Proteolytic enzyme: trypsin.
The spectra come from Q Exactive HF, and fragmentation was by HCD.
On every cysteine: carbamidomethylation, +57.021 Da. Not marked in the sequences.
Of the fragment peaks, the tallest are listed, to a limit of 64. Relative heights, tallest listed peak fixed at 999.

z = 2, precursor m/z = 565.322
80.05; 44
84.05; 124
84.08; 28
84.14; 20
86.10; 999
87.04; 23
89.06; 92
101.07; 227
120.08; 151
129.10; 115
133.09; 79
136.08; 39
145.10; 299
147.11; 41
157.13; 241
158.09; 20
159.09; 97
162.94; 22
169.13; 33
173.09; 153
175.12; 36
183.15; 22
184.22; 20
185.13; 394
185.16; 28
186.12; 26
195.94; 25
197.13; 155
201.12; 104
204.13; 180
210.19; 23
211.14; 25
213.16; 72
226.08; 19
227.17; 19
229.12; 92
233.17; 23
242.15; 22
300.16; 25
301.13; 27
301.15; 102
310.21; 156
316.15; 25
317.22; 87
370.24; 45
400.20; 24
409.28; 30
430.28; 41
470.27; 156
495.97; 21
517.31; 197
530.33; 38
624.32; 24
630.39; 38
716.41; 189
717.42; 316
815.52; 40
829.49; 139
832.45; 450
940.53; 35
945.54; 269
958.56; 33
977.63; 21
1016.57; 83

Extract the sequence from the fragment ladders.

Precursor m/z 565.322 at 2+ works out to 1128.629 Da neutral mass.

Reading from the C-terminal end, the y series starts at water plus a proton (19.018):
y1 147.11: +128.09 = K
y2 204.13: +57.02 = G
y3 317.22: +113.09 = L/I
y5 530.33: +213.11 = a gap that may be G + R, or N + V (this step gives no order)
y6 716.41: +186.08 = W
y7 829.49: +113.08 = L/I
Beyond the last y ion, up to the whole peptide (MH+): 300.15 = a gap (residues unknown)

The b series is read from the N-terminus and starts from a proton (1.007):
b2 173.09: +172.08 = a gap that may be A + T (this step gives no order)
b3 301.15: +128.06 = Q

Partial sequence: [gap 172.08]QLW[gap 213.11]LGK. Read L as L or I.

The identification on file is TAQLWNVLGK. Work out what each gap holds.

- TA: calculated 172.085, observed 172.08
- NV: calculated 213.111, observed 213.11
Its calculated mass is 1128.629 Da, and the precursor gives 1128.629.

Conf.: secure
Interpreted peaks: Imm-Q-NH3 at 84.05 | Imm-K-NH3 at 84.08 | Imm-L/I at 86.10 | Imm-Q at 101.07 | y1-H2O at 129.10 | a2 at 145.10 | y1 at 147.11 | Imm-W at 159.09 | b2 at 173.09 | y2-H2O at 186.12 | y2 at 204.13 | b3 at 301.15 | y3 at 317.22 | int(WNV) at 400.20 | y5 at 530.33 | y6 at 716.41 | y7 at 829.49 | y8-NH3 at 940.53